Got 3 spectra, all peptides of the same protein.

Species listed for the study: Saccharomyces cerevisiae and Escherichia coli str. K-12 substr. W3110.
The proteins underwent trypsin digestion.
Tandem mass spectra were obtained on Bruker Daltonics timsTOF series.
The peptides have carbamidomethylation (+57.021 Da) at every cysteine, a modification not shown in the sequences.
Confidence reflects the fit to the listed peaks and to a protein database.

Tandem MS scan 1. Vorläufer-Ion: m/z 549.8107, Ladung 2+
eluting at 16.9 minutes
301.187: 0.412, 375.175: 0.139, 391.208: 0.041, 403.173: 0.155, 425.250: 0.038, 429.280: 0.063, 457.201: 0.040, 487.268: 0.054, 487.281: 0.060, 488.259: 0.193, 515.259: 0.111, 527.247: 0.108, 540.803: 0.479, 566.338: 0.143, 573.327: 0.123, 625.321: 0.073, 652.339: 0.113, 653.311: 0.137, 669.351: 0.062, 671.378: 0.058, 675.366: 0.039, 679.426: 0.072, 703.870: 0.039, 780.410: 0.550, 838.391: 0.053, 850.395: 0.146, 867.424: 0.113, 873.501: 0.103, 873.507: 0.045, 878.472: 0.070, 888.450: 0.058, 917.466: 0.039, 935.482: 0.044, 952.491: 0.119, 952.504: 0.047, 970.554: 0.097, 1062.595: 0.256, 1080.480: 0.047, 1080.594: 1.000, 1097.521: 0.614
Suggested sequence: QPGHIHKPGK
Certainty: confident, 99%
Close rivals: n/a
Marked peaks: 301.187 = y3, 391.208 = b7-17^2+, 403.173 = b4-17, 429.280 = y4, 540.803 = p-18^2+, 566.338 = y5, 652.339 = b6-18, 653.311 = b6-17, 679.426 = y6, 873.507 = y8, 878.472 = b8-17, 935.482 = b9-17, 952.504 = b9, 970.554 = y9

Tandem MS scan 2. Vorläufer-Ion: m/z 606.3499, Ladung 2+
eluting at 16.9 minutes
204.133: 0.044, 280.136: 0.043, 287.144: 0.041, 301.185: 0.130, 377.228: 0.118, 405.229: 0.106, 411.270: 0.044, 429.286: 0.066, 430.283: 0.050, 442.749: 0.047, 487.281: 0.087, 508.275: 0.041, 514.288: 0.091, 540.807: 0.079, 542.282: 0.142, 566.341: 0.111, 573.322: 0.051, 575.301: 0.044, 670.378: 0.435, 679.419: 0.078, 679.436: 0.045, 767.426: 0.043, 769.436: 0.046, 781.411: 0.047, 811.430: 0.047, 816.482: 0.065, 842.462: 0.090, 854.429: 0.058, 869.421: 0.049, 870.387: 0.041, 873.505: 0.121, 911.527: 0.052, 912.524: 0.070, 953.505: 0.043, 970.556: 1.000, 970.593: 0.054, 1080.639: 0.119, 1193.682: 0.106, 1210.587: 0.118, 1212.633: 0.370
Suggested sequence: IQPGHIHKPGK
Certainty: confident, 99%
Close rivals: n/a
Marked peaks: 204.133 = y2, 301.185 = y3, 411.270 = y4-18, 429.286 = y4, 542.282 = int PGHIH, 566.341 = y5, 670.378 = int PGHIHK, 679.419 = y6, 816.482 = y7, 873.505 = y8, 911.527 = b8, 970.556 = y9

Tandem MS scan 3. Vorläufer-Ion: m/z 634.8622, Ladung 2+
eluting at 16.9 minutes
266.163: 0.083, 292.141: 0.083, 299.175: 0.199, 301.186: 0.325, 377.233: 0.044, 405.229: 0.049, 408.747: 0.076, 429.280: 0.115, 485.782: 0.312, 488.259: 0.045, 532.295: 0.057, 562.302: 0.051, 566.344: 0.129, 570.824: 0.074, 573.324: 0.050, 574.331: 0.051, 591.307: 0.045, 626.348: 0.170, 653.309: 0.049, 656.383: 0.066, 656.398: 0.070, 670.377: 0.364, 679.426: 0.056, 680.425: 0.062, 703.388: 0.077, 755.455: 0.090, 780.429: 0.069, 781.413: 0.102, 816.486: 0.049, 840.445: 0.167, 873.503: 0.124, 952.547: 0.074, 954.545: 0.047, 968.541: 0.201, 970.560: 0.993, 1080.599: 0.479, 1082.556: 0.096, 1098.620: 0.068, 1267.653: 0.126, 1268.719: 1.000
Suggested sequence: GIQPGHIHKPGK
Certainty: confident, 99%
Close rivals: n/a
Marked peaks: 266.163 = int HK, 292.141 = int PGH, 299.175 = b3, 301.186 = y3, 408.747 = y7^2+, 429.280 = y4, 485.782 = y9^2+, 566.344 = y5, 626.348 = p-17^2+, 670.377 = int PGHIHK, 679.426 = y6, 703.388 = b7, 816.486 = y7, 840.445 = b8, 873.503 = y8, 968.541 = b9, 970.560 = y9, 1098.620 = y10, 1268.719 = p

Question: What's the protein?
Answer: Succinate--CoA ligase [ADP-forming] subunit alpha (sucD, P0AGF1, Escherichia coli).

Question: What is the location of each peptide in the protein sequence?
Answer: GIQPGHIHKPGK (136-147), IQPGHIHKPGK (137-147), QPGHIHKPGK (138-147).

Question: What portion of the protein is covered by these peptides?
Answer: Of the 289 residues in the protein, the peptides cover 12, or 4%.